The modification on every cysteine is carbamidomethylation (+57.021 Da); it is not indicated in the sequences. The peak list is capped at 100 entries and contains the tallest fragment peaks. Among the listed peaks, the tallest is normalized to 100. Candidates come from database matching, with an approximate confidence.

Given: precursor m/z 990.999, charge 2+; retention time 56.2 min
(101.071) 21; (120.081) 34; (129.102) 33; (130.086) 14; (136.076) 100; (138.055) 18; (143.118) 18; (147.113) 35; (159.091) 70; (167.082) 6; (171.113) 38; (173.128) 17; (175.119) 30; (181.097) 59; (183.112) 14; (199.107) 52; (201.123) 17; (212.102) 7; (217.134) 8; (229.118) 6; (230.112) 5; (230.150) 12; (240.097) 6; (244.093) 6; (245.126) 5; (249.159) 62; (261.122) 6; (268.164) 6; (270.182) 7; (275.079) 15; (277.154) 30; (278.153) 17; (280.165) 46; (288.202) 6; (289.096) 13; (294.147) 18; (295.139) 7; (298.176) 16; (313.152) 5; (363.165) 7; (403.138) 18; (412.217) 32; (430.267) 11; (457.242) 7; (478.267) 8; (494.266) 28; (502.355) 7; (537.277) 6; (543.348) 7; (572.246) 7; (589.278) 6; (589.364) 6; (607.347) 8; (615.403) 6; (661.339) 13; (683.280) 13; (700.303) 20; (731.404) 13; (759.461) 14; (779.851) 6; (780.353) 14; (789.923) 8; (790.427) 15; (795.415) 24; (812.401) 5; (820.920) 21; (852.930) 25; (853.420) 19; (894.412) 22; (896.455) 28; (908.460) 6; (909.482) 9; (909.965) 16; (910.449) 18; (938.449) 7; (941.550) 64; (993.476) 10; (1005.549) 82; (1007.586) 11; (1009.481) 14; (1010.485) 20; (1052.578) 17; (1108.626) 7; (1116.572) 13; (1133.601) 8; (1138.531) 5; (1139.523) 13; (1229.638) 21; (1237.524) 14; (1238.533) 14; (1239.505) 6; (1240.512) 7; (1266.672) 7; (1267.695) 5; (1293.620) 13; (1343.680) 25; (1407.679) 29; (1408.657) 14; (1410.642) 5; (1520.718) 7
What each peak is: 147.113 -> y1 +K | 294.147 -> y2 +M[Oxidation] | 494.266 -> y4 +SL | 607.347 -> y5 +I | 795.415 -> y7 +GM | 1005.549 -> y9 +PL | 1133.601 -> y10 +Q | 1293.620 -> y11 +C | 1407.679 -> y12 +N | 852.930 -> y15^2 +PTV | 277.154 -> b2 +IY | 129.102 -> y1-18 | 130.086 -> y1-17 | 230.150 -> y2-64 | 430.267 -> y4-64 | 543.348 -> y5-64 | 941.550 -> y9-64 | 1116.572 -> y10-17 | 1229.638 -> y11-64 | 1343.680 -> y12-64 | 457.242 -> b4-18 | 249.159 -> a2 | 268.164 -> int PLG | 280.165 -> int PTV-18 | 298.176 -> int PTV | 403.138 -> int NCQ | 412.217 -> int PTVN | 572.246 -> int PTVNC | 700.303 -> int PTVNCQ | 101.071 -> imm(Q) | 136.076 -> imm(Y)
Sequences that fit:
#1 IYPTVNCQPLGMISLM[Oxidation]K, 90%
#2 IYPTVNCQPLGM[Oxidation]ISLMK, 5%
Mods: oxidation on M16
Formula: C87H145N21O25S3
Theoretical neutral mass: 1979.9883 Da
Intensity explained: 46%
Bonds covered: 10 of 16
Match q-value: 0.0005
From protein: Kininogen-1 (KNG1, P01042)
Organism: Homo sapiens
Residues whose order the peaks leave open: I1-Y2, P3-V5, P9-L10, G11-M12, S14-L15

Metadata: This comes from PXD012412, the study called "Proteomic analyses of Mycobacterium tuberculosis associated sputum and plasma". Species listed for the study: Mycobacterium tuberculosis and Homo sapiens. Proteins digested by filter-aided sample preparation (FASP) with trypsin; shotgun LC-MS/MS on an Ultimate 3000 nano-LC coupled to a Q Exactive mass spectrometer, data-dependent acquisition. Sample details: material: blood plasma; extract: FASP tryptic digest. Proteolysis: trypsin. Spectra were recorded on Q Exactive using HCD fragmentation.